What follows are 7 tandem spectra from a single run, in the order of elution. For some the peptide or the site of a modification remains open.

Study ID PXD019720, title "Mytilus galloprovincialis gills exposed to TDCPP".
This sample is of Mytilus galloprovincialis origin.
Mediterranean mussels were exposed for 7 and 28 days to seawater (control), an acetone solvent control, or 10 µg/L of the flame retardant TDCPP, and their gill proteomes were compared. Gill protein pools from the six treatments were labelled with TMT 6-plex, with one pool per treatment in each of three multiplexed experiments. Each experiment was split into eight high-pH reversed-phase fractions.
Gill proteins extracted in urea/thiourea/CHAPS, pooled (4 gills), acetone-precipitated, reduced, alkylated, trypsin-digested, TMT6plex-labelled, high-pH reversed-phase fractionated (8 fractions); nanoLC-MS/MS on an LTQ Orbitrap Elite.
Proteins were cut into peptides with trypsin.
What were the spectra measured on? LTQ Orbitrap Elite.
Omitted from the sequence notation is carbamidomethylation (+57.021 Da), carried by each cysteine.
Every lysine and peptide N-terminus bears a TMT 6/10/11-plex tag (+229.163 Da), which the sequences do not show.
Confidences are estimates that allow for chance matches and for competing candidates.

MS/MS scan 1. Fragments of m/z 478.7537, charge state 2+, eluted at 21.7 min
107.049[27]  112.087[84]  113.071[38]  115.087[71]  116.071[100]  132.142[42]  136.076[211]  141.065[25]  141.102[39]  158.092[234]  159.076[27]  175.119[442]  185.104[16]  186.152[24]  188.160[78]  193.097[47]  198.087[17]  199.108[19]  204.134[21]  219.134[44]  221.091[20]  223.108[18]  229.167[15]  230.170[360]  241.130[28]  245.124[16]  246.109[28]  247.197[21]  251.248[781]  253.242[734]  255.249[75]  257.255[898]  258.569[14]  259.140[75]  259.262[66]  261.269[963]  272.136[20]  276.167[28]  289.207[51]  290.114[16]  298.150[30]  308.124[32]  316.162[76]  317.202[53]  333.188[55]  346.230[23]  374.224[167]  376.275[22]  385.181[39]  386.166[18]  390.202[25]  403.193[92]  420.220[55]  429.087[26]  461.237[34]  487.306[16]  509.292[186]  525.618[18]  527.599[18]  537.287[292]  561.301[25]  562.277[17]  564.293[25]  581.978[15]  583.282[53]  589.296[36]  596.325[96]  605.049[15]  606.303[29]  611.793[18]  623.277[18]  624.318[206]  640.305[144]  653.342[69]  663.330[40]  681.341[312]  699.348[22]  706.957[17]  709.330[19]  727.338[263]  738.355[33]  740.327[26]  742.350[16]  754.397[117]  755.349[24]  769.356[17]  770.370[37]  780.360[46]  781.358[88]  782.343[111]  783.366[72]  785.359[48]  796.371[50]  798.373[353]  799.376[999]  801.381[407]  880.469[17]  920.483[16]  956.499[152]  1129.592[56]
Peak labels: 175.119 y1 | 276.167 y2 | 333.188 y3 | 420.220 y4 | 583.282 y5 | 640.305 y6 | 317.202 b1 | 374.224 b2 | 537.287 b3 | 624.318 b4 | 681.341 b5 | 158.092 y1-NH3 | 259.140 y2-NH3 | 316.162 y3-NH3 | 403.193 y4-NH3 | 623.277 y6-NH3 | 606.303 b4-H2O | 663.330 b5-H2O | 289.207 a1 | 346.230 a2 | 509.292 a3 | 596.325 a4 | 653.342 a5 | 956.499 parent | 246.109 int(SGT) | 290.114 int(GYS-H2O) | 308.124 int(GYS) | 112.087 immonium R-NH3 | 136.076 immonium Y | 230.170 whole tag
Candidate sequences: {"SGYSGTR": "fairly high"}
Mass error: +0.3 ppm
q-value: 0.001

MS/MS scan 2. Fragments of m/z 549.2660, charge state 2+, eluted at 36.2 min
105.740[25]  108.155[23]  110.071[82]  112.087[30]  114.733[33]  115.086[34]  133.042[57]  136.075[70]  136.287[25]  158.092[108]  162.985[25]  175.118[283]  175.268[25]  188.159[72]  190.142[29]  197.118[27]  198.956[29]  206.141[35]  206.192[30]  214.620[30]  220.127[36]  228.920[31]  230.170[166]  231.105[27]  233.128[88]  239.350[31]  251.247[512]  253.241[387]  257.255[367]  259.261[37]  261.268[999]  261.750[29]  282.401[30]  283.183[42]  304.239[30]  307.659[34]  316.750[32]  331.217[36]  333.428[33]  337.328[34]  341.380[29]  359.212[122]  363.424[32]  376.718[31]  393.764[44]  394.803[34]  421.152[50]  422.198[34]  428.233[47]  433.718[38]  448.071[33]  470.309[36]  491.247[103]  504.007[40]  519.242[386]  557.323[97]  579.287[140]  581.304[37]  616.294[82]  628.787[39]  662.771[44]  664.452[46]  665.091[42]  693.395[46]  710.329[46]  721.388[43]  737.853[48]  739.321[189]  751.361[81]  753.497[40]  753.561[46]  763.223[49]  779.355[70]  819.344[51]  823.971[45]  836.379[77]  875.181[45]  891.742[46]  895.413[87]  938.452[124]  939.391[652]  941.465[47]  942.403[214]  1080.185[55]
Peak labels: 175.118 y1 | 579.287 y5 | 739.321 y6 | 359.212 b1 | 519.242 b2 | 616.294 b3 | 779.355 b4 | 836.379 b5 | 158.092 y1-NH3 | 331.217 a1 | 491.247 a2 | 751.361 a4 | 421.152 int(CPY) | 112.087 immonium R-NH3 | 133.042 immonium C(cam) | 136.075 immonium Y | 230.170 whole tag
Candidate sequences: {"ECPYGSR": "medium"}

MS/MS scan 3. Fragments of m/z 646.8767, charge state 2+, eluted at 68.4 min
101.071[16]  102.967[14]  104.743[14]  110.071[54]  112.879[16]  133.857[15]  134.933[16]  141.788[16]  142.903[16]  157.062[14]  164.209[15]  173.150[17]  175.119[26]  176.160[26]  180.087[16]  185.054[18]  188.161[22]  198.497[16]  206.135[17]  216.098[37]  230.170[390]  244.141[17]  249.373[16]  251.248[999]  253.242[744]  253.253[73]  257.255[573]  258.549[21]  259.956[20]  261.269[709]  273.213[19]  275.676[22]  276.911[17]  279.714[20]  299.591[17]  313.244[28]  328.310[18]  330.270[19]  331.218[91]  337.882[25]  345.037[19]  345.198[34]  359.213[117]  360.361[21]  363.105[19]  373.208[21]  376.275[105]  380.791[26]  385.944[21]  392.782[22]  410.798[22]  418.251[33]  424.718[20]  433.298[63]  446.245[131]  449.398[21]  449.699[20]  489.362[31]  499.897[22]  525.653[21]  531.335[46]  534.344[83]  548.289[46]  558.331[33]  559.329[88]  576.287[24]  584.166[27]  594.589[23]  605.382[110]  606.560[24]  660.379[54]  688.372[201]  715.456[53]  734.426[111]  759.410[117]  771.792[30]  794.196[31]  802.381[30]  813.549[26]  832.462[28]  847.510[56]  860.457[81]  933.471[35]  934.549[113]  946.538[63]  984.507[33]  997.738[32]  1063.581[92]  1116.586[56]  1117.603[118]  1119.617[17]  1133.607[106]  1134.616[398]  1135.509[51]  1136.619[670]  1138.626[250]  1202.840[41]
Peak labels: 376.275 y1 | 433.298 y2 | 534.344 y3 | 605.382 y4 | 734.426 y5 | 847.510 y6 | 934.549 y7 | 359.213 b1 | 446.245 b2 | 559.329 b3 | 688.372 b4 | 759.410 b5 | 860.457 b6 | 331.218 a1 | 418.251 a2 | 531.335 a3 | 660.379 a4 | 832.462 a6 | 230.170 whole tag
Candidate sequences: {"ESIEATGK": "fairly high"}
Mass error: -0.1 ppm
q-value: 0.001

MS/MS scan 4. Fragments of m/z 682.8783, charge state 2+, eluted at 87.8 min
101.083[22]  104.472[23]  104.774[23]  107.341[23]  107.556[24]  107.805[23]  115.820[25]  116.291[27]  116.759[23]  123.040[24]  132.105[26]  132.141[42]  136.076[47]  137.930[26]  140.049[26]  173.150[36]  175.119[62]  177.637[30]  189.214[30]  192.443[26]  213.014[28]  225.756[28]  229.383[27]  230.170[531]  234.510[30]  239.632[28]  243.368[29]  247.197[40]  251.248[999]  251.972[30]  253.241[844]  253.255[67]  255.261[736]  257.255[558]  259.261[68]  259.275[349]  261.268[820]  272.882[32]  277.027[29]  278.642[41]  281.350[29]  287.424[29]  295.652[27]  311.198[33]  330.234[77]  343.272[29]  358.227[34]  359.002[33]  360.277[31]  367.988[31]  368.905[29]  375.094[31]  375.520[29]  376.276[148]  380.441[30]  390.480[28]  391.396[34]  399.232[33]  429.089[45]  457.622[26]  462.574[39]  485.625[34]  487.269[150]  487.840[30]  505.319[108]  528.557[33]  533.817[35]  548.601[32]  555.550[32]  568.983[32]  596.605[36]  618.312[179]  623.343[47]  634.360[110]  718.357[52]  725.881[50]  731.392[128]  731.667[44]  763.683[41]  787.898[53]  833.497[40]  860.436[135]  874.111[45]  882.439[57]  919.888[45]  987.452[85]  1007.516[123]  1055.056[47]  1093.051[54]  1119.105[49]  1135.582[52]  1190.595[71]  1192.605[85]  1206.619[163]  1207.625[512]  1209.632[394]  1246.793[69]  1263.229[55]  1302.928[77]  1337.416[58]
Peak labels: 376.276 y1 | 505.319 y2 | 634.360 y3 | 1007.516 y6 | 358.227 b1 | 487.269 b2 | 618.312 b3 | 731.392 b4 | 860.436 b5 | 330.234 a1 | 230.170 whole tag
Candidate sequences: {"QEMLEEK": "low"}

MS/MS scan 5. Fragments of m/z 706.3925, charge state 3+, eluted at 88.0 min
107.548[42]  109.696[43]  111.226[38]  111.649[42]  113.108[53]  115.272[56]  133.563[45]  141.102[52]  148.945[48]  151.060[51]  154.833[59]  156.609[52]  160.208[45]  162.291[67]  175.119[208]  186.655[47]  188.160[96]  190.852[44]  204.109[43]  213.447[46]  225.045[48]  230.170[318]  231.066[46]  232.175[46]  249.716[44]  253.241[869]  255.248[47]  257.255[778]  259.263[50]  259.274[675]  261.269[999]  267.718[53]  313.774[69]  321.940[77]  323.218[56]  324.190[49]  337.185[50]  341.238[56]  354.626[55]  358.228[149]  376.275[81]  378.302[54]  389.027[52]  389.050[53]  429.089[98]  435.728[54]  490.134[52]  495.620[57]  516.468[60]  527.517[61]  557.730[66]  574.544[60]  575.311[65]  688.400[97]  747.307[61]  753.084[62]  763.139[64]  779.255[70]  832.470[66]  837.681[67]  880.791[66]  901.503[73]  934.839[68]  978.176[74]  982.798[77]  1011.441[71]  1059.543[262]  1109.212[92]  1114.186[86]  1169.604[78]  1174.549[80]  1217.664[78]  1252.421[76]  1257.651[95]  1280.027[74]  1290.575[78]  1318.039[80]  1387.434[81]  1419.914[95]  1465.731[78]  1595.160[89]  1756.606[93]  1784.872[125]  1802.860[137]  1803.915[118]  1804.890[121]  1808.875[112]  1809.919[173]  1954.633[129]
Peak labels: 175.119 y1 | 575.311 y5 | 688.400 y6 | 1059.543 y9 | 358.228 b1 | 230.170 whole tag
Candidate sequences: {"QVKEDNQEIASLER": "fairly high"}
Mass error: +1.3 ppm
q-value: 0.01
Species: Mytilus galloprovincialis

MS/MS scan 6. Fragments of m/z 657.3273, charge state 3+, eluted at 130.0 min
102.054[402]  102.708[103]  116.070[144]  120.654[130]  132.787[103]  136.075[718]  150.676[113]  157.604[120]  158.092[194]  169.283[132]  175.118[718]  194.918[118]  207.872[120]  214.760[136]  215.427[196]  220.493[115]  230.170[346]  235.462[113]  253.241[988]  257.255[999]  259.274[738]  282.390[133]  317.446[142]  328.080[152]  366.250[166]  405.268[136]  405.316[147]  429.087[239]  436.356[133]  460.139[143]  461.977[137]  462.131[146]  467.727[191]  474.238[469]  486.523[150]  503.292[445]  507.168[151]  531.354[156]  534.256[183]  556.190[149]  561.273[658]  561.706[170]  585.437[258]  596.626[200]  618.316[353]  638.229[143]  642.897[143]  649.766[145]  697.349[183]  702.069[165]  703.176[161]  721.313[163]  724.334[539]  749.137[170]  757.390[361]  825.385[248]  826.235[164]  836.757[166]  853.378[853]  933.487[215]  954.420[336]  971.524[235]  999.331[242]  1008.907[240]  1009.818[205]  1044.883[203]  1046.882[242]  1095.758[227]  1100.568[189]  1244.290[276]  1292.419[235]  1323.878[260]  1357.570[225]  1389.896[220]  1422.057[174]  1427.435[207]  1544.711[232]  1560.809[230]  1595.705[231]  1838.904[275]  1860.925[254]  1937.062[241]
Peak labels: 175.118 y1 | 503.292 y4 | 618.316 y5 | 474.238 b2 | 561.273 b3 | 724.334 b4 | 853.378 b5 | 158.092 y1-NH3 | 757.390 y6-NH3 | 971.524 y8-NH3 | 1100.568 y9-NH3 | 825.385 a5 | 102.054 immonium E | 136.075 immonium Y | 230.170 whole tag
Candidate sequences: {"EDSYEETIRDLTNR": "fairly high"}
Mass error: +0.5 ppm
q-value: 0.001

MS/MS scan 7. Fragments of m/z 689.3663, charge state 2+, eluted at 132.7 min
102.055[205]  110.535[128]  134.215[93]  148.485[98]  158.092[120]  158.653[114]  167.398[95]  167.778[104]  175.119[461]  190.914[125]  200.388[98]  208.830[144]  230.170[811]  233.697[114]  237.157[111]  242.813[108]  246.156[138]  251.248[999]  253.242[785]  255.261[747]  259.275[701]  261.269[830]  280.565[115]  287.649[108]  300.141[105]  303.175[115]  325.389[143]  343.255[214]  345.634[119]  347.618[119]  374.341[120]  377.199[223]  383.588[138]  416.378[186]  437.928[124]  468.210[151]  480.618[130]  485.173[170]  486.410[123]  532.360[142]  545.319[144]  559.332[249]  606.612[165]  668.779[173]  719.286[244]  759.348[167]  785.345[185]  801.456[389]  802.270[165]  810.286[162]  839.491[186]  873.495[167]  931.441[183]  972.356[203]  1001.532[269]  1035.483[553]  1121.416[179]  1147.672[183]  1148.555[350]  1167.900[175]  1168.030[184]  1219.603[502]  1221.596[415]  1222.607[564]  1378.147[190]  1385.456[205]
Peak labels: 175.119 y1 | 246.156 y2 | 377.199 y3 | 1035.483 y9 | 343.255 b1 | 559.332 b3 | 801.456 b5 | 1001.532 b7 | 158.092 y1-NH3 | 102.055 immonium E | 230.170 whole tag
Candidate sequences: {"ISEIEAEMAR": "medium"}